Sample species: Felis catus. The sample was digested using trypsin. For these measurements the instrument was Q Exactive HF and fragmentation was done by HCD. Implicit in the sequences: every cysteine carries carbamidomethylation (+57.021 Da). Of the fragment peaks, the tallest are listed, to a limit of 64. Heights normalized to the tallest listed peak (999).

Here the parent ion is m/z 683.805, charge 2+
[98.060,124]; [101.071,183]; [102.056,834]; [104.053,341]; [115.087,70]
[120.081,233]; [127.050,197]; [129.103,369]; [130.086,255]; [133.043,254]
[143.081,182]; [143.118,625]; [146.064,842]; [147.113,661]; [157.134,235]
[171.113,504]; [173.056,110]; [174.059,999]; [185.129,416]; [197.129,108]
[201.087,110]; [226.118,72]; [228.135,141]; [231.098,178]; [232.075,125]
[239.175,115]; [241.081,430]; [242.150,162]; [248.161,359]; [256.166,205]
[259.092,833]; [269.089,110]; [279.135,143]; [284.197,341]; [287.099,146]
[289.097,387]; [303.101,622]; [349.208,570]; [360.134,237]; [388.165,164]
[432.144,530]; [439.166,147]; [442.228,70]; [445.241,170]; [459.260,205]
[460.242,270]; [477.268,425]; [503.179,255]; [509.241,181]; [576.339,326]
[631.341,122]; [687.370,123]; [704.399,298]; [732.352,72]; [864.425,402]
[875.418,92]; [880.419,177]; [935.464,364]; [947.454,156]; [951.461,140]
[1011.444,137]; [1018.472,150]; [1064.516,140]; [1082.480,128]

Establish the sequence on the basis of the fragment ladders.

Since the precursor at m/z 683.805 has charge 2+, its neutral mass is 1365.595 Da.

The y series goes from the C-terminus, and its starting value is water plus a proton (19.018):
y1 147.113: +128.095 = K
y2 248.161: +101.048 = T
y3 349.208: +101.047 = T
y4 477.268: +128.060 = Q
y5 576.339: +99.071 = V
y6 704.399: +128.060 = Q
y7 864.425: +160.026 = C(+57.02)
y8 935.464: +71.039 = A
y9 1064.516: +129.052 = E
MH+ - last y ion: 302.09 = residues left unassigned

b ladder, starting at 1.007 for a proton, read from the N-terminus:
b1 174.059: +173.052 = M with the terminal +42.01
b2 303.101: +129.042 = E
b3 432.144: +129.043 = E
b4 503.179: +71.035 = A

The peptide that matches is (+42.01)-MEEACQVQTTK, with a calculated mass of 1365.590 Da.

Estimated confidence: 99%
Annotation:
101.071: Q immonium
102.056: E immonium
104.053: M immonium
129.103: y1-H2O
130.086: y1-NH3
133.043: C(cam) immonium
146.064: a1
147.113: y1
174.059: b1
201.087: int. EA
228.135: int. QV
231.098: int. EE-CO
232.075: int. AC
241.081: int. EE-H2O
248.161: y2
259.092: int. EE
289.097: int. CQ
303.101: b2
349.208: y3
360.134: int. ACQ
388.165: int. CQV
432.144: b3
459.260: y4-H2O
460.242: y4-NH3
477.268: y4
503.179: b4
576.339: y5
687.370: y6-NH3
704.399: y6
864.425: y7
935.464: y8
1064.516: y9